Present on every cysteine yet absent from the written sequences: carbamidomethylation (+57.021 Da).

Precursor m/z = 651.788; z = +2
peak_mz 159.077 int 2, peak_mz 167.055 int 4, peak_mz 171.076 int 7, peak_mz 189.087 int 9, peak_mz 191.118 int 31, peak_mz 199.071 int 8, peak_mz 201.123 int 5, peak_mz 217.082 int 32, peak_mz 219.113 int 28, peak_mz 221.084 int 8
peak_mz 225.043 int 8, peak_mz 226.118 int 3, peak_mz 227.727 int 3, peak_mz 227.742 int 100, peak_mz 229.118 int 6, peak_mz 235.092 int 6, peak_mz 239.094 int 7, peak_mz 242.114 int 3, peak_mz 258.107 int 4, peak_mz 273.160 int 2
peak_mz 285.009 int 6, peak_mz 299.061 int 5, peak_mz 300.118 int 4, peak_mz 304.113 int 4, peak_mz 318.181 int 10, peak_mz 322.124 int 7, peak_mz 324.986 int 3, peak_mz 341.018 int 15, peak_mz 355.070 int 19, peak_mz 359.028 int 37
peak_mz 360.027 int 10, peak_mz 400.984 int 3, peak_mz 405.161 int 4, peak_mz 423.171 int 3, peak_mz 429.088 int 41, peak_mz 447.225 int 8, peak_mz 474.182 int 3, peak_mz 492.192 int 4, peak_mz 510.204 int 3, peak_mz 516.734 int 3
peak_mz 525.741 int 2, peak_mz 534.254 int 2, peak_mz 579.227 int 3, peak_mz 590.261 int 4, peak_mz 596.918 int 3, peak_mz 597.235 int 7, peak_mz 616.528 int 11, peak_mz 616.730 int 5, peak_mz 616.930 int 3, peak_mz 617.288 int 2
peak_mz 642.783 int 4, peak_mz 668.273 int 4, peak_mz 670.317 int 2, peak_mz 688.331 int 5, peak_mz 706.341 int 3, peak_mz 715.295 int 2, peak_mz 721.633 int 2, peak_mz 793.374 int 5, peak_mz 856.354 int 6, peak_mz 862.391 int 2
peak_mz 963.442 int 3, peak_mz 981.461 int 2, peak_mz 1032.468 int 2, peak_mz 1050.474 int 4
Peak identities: y2 +ES 235.09 | y3 +S 322.12 | y4 +T 423.17 | y5 +S 510.20 | y6 +S 597.24 | y7 +A 668.27 | y9 +ST 856.35 | b2 +AF 219.11 | b3 +V 318.18 | b4 +E 447.23 | b5 +S 534.25 | b7 +TA 706.34 | b8 +S 793.37 | b10 +ST 981.46 | y2-H2O 217.08 | y3-H2O 304.11 | y4-H2O 405.16 | y5-H2O 492.19 | y6-H2O 579.23 | b6-H2O 617.29 | b7-H2O 688.33 | b9-H2O 862.39 | b10-H2O 963.44 | b11-H2O 1050.47 | a2 191.12 | p-H2O²⁺ 642.78
Likeliest peptide: AFVESTASSTSES (0.99)
Modifications: none
Formula: C53H83N13O25
Calculated monoisotopic mass: 1301.5623 Da
Bond coverage: 10 of 12
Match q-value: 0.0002
Measured neutral mass: 1301.561 Da
Stretches of unproven order: A1-F2, E12-S13

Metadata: The proteins underwent trypsin digestion. Fragmentation mode: HCD.